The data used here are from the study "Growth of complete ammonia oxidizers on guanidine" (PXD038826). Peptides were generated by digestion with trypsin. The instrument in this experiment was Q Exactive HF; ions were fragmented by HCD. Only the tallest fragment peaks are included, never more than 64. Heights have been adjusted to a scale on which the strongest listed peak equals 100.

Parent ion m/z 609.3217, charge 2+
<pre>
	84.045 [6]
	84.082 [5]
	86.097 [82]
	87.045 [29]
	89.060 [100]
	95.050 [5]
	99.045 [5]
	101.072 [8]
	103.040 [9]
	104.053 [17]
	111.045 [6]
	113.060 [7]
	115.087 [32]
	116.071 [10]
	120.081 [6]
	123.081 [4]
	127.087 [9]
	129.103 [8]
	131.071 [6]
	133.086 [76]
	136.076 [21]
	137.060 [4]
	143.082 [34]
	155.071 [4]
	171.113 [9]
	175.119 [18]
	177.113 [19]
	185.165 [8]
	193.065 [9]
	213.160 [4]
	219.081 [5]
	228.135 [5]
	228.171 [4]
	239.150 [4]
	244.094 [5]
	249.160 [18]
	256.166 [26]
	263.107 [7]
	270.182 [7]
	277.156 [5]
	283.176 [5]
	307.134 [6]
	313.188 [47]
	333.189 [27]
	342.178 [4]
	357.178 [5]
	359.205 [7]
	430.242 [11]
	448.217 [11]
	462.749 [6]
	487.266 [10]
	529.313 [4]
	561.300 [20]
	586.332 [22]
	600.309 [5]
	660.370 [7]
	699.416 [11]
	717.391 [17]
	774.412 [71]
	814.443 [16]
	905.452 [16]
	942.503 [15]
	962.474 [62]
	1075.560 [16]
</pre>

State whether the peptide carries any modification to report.
Yep: carbamylation on the N-terminus.

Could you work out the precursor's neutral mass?
1216.629 Da. Working: subtract the proton mass 1.00728 from the m/z, then multiply by 2.

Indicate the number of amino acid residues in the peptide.
It contains 12 residues.

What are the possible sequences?
(+43.01)-VIGMGGVLDSAR, strong

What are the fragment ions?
[(175.119, "y1"), (333.189, "y3"), (448.217, "y4"), (561.300, "y5"), (660.370, "y6"), (717.391, "y7"), (774.412, "y8"), (905.452, "y9"), (962.474, "y10"), (1075.560, "y11"), (143.082, "b1"), (256.166, "b2"), (313.188, "b3"), (115.087, "a1"), (228.171, "a2"), (171.113, "int IG"), (185.165, "int VL-CO"), (213.160, "int VL"), (270.182, "int GVL"), (86.097, "immonium L/I"), (104.053, "immonium M")]

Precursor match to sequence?
With a calculated m/z of 609.3190, the error comes to +4.5 ppm.